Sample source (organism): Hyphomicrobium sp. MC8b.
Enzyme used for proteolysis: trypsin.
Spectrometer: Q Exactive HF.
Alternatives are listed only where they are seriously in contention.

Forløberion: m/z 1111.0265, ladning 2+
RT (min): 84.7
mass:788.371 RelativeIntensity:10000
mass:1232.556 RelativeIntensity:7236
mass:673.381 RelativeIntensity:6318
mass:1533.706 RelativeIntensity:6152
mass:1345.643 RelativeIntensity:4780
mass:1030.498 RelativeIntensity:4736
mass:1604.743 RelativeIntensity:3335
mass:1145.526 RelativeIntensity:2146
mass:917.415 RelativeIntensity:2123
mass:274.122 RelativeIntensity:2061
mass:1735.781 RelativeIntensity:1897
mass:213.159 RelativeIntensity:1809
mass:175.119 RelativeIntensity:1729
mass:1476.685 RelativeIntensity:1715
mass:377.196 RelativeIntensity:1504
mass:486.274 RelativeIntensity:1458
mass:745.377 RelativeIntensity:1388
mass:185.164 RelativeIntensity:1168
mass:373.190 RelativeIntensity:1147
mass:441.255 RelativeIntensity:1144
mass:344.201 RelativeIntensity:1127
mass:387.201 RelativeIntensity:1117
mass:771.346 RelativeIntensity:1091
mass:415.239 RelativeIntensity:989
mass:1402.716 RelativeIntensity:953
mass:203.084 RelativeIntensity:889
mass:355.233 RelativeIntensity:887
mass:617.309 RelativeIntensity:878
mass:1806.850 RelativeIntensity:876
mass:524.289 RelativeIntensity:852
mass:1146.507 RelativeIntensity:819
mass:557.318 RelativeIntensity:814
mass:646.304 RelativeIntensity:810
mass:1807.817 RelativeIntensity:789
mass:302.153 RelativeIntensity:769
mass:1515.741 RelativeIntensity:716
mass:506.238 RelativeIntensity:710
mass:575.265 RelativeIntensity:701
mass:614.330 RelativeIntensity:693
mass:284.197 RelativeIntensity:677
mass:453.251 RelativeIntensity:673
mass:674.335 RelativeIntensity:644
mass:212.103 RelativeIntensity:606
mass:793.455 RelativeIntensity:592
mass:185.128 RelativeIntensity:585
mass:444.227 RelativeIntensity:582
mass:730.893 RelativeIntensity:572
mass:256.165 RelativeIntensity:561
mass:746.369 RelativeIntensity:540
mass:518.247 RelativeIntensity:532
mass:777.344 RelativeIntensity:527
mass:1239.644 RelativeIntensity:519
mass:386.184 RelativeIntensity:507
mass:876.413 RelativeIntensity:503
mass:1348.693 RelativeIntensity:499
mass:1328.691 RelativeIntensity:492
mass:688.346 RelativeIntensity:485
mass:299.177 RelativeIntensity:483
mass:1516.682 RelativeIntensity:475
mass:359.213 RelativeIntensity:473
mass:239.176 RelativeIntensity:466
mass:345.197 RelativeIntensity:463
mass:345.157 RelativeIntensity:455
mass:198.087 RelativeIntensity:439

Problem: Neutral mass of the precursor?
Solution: Take the m/z, subtract 1.00728, multiply what remains by 2, and you get 2220.038 Da.

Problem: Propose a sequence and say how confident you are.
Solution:
* LVMAAMAGM(ox)IADLEPNAEAMR	almost certain

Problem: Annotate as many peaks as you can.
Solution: y_1 = 175.119, int(IA) = 185.128, a_2 = 185.164, int(MA) = 203.084, int(PN) = 212.103, b_2 = 213.159, int(MAA) = 274.122, int(VMA) = 302.153, b_3 = 344.201, int(AAMA) = 345.157, int(VMAA) = 373.190, y_3 = 377.196, b_4 = 415.239, b_5 = 486.274, y_4 = 506.238, b_6 = 617.309, b_7 = 688.346, b_8 = 745.377, y_7-NH3 = 771.346, y_7 = 788.371, y_8 = 917.415, y_9 = 1030.498, y_10 = 1145.526, y_13 = 1476.685, y_14-NH3 = 1516.682, y_14 = 1533.706, y_15 = 1604.743, y_16 = 1735.781

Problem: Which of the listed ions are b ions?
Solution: b2, b3, b4, b5, b6, b7 and b8.